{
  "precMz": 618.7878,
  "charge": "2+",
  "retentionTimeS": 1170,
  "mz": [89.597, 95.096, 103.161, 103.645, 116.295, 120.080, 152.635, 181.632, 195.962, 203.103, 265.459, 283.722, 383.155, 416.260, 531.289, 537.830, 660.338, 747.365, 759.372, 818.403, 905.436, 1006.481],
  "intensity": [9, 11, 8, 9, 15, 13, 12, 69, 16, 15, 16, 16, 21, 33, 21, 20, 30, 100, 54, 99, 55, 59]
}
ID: ETTSASEDIQR, confident
Monoisotopic mass: 1235.5630 Da | Precursor error: -1.6 ppm | Explained intensity: 59% | Protein match: Uridine kinase-like protein 4 (UKL4, O65583) | Residues: 37-47 | Organism: Arabidopsis thaliana | Observed mass: 1235.561 Da | Stretches of unproven order: E1-T2, I9-R11
Peak labels:
a2 203.103
y3 416.260
y4 531.289
y5 660.338
y6 747.365
y7 818.403
y8 905.436
y9 1006.481

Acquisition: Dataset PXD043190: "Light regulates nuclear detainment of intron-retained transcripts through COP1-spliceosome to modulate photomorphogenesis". Organism: Arabidopsis thaliana. Digest: trypsin. The instrument was Orbitrap Fusion, and the fragmentation method was HCD.